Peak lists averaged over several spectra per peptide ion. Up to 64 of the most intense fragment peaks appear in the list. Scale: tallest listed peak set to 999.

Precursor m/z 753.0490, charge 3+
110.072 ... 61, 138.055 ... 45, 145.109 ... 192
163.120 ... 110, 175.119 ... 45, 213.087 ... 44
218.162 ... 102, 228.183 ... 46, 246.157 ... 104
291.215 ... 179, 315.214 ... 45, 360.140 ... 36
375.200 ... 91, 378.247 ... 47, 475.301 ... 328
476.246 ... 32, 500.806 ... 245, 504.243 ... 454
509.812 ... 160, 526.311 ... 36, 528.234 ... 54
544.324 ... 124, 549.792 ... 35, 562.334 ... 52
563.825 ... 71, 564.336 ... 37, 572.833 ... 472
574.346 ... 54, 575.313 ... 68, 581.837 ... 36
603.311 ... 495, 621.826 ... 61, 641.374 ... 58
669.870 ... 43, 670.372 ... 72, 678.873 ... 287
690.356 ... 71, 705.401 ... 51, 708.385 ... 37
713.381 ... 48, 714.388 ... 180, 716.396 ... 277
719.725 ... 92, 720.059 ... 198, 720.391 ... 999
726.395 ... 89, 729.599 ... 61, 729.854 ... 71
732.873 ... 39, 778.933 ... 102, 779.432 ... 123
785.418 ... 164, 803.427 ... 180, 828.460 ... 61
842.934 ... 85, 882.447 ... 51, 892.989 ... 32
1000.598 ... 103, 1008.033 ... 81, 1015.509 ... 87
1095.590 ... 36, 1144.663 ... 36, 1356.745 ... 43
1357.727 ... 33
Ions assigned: whole tag (145.109) | internal PD (213.087) | a1 (218.162) | b1 (246.157) | y1 (291.215) | b2 (375.200) | y2 (378.247) | y3 (475.301) | a3 (476.246) | y7-18^2 (500.806) | b3 (504.243) | y7^2 (509.812) | y4-18 (544.324) | y4 (562.334) | y9-98^2 (572.833) | a4 (575.313) | b4 (603.311) | y9^2 (621.826) | internal PSK(itraq4)SP (641.374) | y11-98^2 (678.873) | b5 (716.396) | parent-98^3 (720.391) | y13-98^2 (778.933) | y13-98^2 13C (779.432) | b6-18 (785.418) | b6 (803.427) | y14-98^2 (828.460) | b14-98^2 (842.934) | y15-98^2 (892.989) | y7-18 (1000.598) | b8 (1015.509) | y9-98 (1144.663) | y11-98 (1356.745) | y11-98 13C (1357.727)
Candidates, best first:
1. (itraq4)-TEEVLSPDGS(ph)PSK(itraq4)SPSK(itraq4) (60%)
2. (itraq4)-TEEVLSPDGSPS(ph)K(itraq4)SPSK(itraq4) (25%)
3. (itraq4)-TEEVLSPDGSPSK(itraq4)S(ph)PSK(itraq4) (15%)
Organism: Mus musculus

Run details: Sample: Mus musculus. The fragments were produced by HCD.